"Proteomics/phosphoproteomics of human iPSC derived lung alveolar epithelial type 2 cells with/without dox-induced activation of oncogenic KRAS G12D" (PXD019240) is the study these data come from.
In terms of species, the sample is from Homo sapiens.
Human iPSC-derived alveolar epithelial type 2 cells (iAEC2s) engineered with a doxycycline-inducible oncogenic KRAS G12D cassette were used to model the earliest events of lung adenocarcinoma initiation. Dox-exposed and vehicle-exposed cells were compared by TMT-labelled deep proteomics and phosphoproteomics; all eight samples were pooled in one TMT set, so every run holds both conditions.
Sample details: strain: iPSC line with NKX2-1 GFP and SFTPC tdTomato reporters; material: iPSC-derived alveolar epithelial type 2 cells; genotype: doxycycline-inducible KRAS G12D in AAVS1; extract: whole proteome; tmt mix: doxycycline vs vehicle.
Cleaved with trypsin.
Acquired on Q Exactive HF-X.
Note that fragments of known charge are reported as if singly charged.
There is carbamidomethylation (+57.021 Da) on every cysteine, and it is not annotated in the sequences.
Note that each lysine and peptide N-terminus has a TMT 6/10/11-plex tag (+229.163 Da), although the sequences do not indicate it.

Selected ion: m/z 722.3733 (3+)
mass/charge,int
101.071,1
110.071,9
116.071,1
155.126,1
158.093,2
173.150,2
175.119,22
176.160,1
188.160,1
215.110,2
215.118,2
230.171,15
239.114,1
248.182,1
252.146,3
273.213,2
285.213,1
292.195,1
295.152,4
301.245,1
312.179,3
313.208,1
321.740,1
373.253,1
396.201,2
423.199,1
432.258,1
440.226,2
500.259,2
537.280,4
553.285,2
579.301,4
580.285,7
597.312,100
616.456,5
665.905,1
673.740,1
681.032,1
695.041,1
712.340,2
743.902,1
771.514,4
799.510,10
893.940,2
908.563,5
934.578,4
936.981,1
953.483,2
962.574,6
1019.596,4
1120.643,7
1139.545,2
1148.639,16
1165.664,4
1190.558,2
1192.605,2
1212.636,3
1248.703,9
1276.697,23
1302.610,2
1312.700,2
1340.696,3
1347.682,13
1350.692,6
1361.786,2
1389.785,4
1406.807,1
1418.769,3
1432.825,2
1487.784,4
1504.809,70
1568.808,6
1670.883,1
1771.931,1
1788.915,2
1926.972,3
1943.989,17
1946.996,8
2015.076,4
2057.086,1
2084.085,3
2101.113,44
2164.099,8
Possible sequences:
1. M[+15.9949]KEYGEQIDPSTHR: near certain, 99%
Modified residues: oxidation on M1
Chemical formula: C87[13C]8H151N23[15N]2O30S
Calculated monoisotopic mass: 2164.0988 Da
Explained intensity: 62%
From protein: Protein canopy homolog 2 (CNPY2, Q9Y2B0)
Residues: 89-102
Observed mass: 2164.098 Da
Stretches of unproven order: K2-E3, G5-E6, S11-T12
Assignments: 597.31 y5 | 1504.81 b9-64 | 1276.70 b7-64 | 175.12 y1 | 1148.64 b6-64 | 230.17 tag ion | 799.51 b3-64 | 110.07 immonium H | 580.29 y5-17 | 1568.81 b9 | 962.57 b4-64 | 1019.60 b5-64 | 579.30 y5-18 | 1389.79 b8-64 | 295.15 y2-17 | 1340.70 b7 | 1212.64 b6 | 312.18 y2 | 1788.92 y13 | 1139.55 y10 | 158.09 y1-17 | 712.34 y6 | 396.20 y3-17 | 1312.70 a7 | 953.48 y8 | 500.26 y4 | 1302.61 y11 | 423.20 PSTH internal | 101.07 immonium Q | 432.26 b3(2+)